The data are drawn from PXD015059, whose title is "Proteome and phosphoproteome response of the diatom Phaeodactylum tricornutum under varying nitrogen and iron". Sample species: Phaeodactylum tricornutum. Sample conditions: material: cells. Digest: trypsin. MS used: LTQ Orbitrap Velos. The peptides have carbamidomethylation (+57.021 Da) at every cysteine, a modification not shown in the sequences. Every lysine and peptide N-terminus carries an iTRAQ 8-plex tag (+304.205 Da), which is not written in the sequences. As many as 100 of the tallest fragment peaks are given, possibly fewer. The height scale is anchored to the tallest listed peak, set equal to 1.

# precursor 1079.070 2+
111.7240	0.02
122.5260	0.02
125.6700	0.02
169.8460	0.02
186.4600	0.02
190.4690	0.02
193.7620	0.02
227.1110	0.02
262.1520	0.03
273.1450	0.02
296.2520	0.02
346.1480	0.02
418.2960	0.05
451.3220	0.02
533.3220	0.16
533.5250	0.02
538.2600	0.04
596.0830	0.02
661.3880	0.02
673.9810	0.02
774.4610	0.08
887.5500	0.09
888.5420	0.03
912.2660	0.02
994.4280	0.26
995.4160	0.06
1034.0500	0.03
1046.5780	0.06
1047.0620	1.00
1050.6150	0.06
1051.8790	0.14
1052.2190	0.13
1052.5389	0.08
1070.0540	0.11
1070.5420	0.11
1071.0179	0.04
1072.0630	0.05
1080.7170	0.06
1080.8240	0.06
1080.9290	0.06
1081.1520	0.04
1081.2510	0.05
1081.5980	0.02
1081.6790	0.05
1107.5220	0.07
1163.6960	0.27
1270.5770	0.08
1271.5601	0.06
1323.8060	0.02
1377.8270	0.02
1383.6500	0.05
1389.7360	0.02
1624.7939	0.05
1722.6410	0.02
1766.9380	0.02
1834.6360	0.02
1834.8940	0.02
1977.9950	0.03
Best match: LDQLIYIPM[Oxidation]PDFESR
Confidence: high
Elemental formula: C91[13C]7H153N22[15N]O29S; Calculated mass: 2156.1130 Da; Share of listed intensity explained: 63%; Bond coverage: 10 of 14; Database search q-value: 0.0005; Protein match: Cell division cycle protein 48 (hCdc48, B5Y3R0); Location: 636-650; Stretches of unproven order: P8-D11, S14-R15
Explained peaks:
y2 262.15
y4 538.26
y8 994.43
y9 1107.52
y10 1270.58
y11 1383.65
y13 1624.79
b1 418.30
b2 533.32
b3 661.39
b4 774.46
b5 887.55
b6 1050.62
b7 1163.70
b12 1766.94
precursor-CH4SO++ 1047.06
precursor-H2O++ 1070.05
precursor-NH3++ 1070.54